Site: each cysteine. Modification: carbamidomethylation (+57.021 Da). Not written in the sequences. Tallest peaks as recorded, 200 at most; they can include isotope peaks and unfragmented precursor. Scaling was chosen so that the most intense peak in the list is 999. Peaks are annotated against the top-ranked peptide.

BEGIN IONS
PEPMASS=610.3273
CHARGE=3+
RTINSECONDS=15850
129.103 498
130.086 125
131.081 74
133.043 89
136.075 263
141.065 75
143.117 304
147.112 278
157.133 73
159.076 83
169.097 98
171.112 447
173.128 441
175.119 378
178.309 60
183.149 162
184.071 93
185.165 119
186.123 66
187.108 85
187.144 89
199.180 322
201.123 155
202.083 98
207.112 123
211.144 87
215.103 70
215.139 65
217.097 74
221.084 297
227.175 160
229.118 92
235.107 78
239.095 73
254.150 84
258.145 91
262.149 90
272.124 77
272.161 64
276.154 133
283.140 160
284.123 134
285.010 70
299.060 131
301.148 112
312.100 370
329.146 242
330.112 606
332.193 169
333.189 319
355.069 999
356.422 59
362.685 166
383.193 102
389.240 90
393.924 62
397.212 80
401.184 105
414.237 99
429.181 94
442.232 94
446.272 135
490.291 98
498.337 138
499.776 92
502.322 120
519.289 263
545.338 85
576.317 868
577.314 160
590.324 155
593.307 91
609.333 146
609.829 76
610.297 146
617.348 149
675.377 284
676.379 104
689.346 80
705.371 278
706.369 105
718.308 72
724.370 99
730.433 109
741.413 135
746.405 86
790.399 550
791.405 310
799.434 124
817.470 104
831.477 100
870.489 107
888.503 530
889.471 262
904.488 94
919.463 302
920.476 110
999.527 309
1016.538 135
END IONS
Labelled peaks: 129.103 y1-H2O, 130.086 y1-NH3, 143.117 a2, 147.112 y1, 171.112 b2, 258.145 a3, 276.154 y2, 389.240 y3, 414.237 a5, 442.232 b5, 499.776 y9-H2O 2+, 502.322 y4, 617.348 y5, 730.433 y6, 831.477 y7, 870.489 y8-H2O, 888.503 y8, 999.527 y9-NH3
Rank 1: IGDGVVNSAQGTLDLLEK (confidence 99%)
Modifications: none
Theoretical neutral mass: 1827.9578 Da
Error: +1.2 ppm
Explained intensity: 21%
Bonds covered: 10 of 17
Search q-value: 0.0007
Precursor neutral mass: 1827.960 Da
Order taken from the database: I1-G2, D3-V5, V6-Q10

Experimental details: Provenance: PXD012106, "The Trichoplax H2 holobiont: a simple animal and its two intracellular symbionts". Taxon: Trichoplax sp. H2. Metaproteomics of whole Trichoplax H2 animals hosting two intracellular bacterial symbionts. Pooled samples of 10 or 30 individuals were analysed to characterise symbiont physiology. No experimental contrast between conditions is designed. Conditions of this sample: material: whole animals. Enzyme: trypsin. Fragmentation: HCD; instrument: Q Exactive.